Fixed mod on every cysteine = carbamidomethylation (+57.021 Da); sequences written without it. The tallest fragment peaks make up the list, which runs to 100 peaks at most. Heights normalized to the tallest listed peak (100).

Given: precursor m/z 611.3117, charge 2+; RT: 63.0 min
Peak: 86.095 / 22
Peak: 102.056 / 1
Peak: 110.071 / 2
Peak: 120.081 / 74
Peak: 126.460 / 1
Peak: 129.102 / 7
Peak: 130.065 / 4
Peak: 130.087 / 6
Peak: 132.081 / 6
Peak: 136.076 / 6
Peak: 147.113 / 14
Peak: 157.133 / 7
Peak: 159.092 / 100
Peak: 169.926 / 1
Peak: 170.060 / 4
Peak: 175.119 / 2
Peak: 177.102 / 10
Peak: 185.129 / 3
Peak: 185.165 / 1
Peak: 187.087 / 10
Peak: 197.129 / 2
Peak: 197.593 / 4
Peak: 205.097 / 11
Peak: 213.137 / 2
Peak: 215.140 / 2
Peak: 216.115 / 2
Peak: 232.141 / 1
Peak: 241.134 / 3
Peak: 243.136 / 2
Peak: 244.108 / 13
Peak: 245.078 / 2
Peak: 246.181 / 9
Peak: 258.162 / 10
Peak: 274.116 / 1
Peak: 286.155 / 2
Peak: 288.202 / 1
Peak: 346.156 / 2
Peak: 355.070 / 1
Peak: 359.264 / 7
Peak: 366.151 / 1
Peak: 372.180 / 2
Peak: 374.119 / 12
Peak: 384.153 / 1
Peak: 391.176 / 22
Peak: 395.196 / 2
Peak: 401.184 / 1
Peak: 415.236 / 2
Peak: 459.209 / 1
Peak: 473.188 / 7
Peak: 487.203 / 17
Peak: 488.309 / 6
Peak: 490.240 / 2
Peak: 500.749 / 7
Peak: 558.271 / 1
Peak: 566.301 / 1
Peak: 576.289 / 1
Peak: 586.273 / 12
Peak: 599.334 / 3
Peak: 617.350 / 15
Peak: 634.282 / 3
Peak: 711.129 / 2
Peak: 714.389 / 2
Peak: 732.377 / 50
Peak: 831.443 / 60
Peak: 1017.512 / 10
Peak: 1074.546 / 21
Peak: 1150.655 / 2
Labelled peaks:
* 86.095 = imm L/I
* 102.056 = imm E
* 120.081 = imm F
* 129.102 = y1-H2O
* 130.087 = y1-NH3
* 147.113 = y1
* 159.092 = imm W
* 177.102 = a2
* 187.087 = b2-H2O
* 205.097 = b2
* 215.140 = int. EL-CO
* 216.115 = int. GW-CO
* 243.136 = int. EL
* 244.108 = int. GW
* 245.078 = int. DE
* 246.181 = y2
* 258.162 = int. WV-CO
* 286.155 = int. WV
* 359.264 = y3
* 374.119 = int. DEE
* 391.176 = b3
* 401.184 = int. WVD
* 473.188 = int. VDEE
* 487.203 = int. DEEL
* 488.309 = y4
* 490.240 = b4
* 500.749 = y8-NH3^2
* 599.334 = y5-H2O
* 617.350 = y5
* 732.377 = y6
* 831.443 = y7
* 1074.546 = y9
Peptide call: FGWVDEELVK 99%
Mods: none; Precursor error: +0.9 ppm; Explained intensity: 84%; Bond coverage: 9 of 9; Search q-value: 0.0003; Protein's organism: Sordaria macrospora; Cleavage: one end was not made by the enzyme

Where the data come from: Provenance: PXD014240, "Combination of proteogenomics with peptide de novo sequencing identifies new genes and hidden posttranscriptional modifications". Sampled organism(s): Sordaria macrospora. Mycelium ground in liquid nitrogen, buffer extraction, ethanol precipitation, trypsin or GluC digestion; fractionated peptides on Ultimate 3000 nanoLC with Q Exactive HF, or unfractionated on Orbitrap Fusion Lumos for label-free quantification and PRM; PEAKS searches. Sample conditions: strain: R19027 (wild type); genotype: wild type; genome: PRJNA391581; material: mycelium; time: 7 days; medium: BMM liquid medium; method: trypsin digestion, pH 8. Peptides were generated by digestion with trypsin.